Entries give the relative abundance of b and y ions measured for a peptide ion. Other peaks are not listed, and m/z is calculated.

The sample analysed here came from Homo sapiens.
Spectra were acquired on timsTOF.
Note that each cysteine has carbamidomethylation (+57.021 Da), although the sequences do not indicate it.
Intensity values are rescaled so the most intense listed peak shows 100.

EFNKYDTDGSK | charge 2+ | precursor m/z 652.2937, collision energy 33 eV
- 234.145=2 y2
- 277.118=10 b2
- 291.166=18 y3
- 391.161=6 b3
- 406.193=12 y4
- 507.241=42 y5
- 519.256=4 b4
- 622.268=56 y6
- 682.320=11 b5
- 785.331=100 y7
- 797.346=21 b6
- 898.394=6 b7
- 913.426=30 y8
- 1013.421=13 b8
- 1027.469=22 y9
- 1070.443=8 b9
- 1157.475=7 b10
- 1174.537=1 y10

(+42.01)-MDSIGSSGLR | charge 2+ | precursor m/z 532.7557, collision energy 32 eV
- 289.085=15 b2
- 345.224=6 y3
- 376.117=7 b3
- 432.257=11 y4
- 489.201=7 b4
- 519.289=10 y5
- 546.223=3 b5
- 576.310=100 y6
- 689.394=9 y7
- 776.426=21 y8
- 891.453=8 y9

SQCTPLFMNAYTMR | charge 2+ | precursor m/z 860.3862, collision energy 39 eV
- 376.129=43 b3
- 407.207=44 y3
- 477.176=60 b4
- 570.270=43 y4
- 687.313=52 b6
- 834.381=72 b7
- 886.391=85 y7
- 1033.459=30 y8
- 1150.502=49 b10
- 1243.596=100 y10
- 1344.644=35 y11
- 1504.675=28 y12

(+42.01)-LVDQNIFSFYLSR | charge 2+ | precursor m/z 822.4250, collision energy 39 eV
- 255.170=29 b2
- 262.151=28 y2
- 370.197=34 b3
- 375.235=20 y3
- 498.256=50 b4
- 538.298=27 y4
- 612.299=96 b5
- 685.367=55 y5
- 725.383=100 b6
- 772.399=40 y6
- 872.451=22 b7
- 919.467=68 y7
- 959.483=13 b8
- 1032.551=23 y8
- 1146.594=13 y9
- 1274.653=17 y10
- 1389.680=24 y11

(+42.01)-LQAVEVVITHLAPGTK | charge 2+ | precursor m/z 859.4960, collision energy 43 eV
- 284.160=84 b2
- 355.198=61 b3
- 402.235=52 y4
- 454.266=91 b4
- 473.272=74 y5
- 583.309=35 b5
- 586.356=65 y6
- 682.377=51 b6
- 723.415=34 y7
- 781.445=26 b7
- 824.462=98 y8
- 937.547=41 y9
- 1036.615=100 y10
- 1135.683=40 y11
- 1264.726=34 y12

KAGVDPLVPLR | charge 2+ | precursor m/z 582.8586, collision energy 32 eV
- 200.139=10 b2
- 288.203=18 y2
- 356.229=33 b4
- 385.256=31 y3
- 471.256=62 b5
- 484.324=27 y4
- 568.309=16 b6
- 597.408=32 y5
- 681.393=9 b7
- 694.461=100 y6
- 780.461=26 b8
- 809.488=33 y7
- 877.514=12 b9
- 908.556=16 y8
- 965.578=52 y9
- 990.598=15 b10
- 1036.615=16 y10

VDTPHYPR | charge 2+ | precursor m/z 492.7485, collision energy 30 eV
- 215.103=9 b2
- 272.172=16 y2
- 316.150=14 b3
- 413.203=11 b4
- 435.235=60 y3
- 550.262=8 b5
- 572.294=62 y4
- 669.347=100 y5
- 713.325=16 b6
- 770.394=14 y6
- 885.421=34 y7

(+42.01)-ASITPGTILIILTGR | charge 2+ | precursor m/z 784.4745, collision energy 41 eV
- 232.140=23 y2
- 314.171=51 b3
- 333.188=20 y3
- 415.219=36 b4
- 446.272=20 y4
- 512.271=20 b5
- 559.356=18 y5
- 670.341=22 b7
- 672.440=100 y6
- 783.425=19 b8
- 785.524=60 y7
- 896.509=15 b9
- 898.608=33 y8
- 999.656=28 y9
- 1056.678=18 y10
- 1153.730=98 y11
- 1254.778=37 y12
- 1367.862=13 y13

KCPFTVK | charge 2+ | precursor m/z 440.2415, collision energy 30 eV
- 289.133=100 b2
- 386.186=87 b3
- 494.297=34 y4
- 591.350=75 y5
- 733.370=42 b6